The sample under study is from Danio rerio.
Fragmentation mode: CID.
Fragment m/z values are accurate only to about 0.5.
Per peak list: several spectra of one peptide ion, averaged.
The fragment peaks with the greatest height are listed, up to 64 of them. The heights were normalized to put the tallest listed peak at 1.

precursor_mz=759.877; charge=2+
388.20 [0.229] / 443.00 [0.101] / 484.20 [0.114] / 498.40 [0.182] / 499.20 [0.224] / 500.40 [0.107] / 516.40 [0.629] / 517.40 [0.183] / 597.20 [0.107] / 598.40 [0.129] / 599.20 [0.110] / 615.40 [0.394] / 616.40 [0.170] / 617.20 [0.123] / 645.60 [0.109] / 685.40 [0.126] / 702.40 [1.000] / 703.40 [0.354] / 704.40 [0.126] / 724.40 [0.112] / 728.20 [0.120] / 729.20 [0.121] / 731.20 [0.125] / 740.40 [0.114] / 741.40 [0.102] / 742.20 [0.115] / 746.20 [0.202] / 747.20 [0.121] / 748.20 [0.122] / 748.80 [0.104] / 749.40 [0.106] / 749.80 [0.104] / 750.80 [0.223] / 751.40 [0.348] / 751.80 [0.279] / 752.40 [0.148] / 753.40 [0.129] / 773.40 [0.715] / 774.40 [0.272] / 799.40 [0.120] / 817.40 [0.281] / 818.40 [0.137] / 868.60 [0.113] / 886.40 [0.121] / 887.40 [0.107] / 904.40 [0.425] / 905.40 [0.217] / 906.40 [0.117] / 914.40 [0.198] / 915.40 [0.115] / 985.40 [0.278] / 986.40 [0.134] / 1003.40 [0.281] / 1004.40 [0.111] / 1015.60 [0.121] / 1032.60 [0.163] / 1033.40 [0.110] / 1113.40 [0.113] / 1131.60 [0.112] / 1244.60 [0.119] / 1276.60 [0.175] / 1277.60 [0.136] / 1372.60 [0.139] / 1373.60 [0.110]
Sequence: IEDEQMASVQLQK
Estimated probability: 99%
Competing matches: none found
PTMs: none
Formula: C63H107N17O24S
Calculated monoisotopic mass: 1517.7396 Da
Share of listed intensity explained: 64%
Bond coverage: 9 of 12
Residues the ladder does not order: I1-E2, D3-E4, Q5-M6
Peak identities: {"702.40": "y6", "773.40": "y7", "516.40": "y4", "904.40": "y8 or b8", "615.40": "y5", "703.40": "y6 13C", "1003.40": "b9", "817.40": "b7", "985.40": "b9-18", "774.40": "y7 13C", "388.20": "y3", "750.80": "prec-18^2", "746.20": "b6", "517.40": "y4 13C", "1276.60": "y11", "616.40": "y5 13C", "1032.60": "y9", "1372.60": "b12", "818.40": "b7 13C", "1277.60": "y11 13C", "685.40": "y6-17", "729.20": "b6-17", "747.20": "b6 13C", "886.40": "b8-18 or y8-18", "728.20": "b6-18", "799.40": "b7-18", "1244.60": "b11", "1113.40": "b10-18", "1131.60": "b10", "1004.40": "b9 13C", "1373.60": "b12 13C", "1033.40": "y9 13C", "597.20": "b5-18"}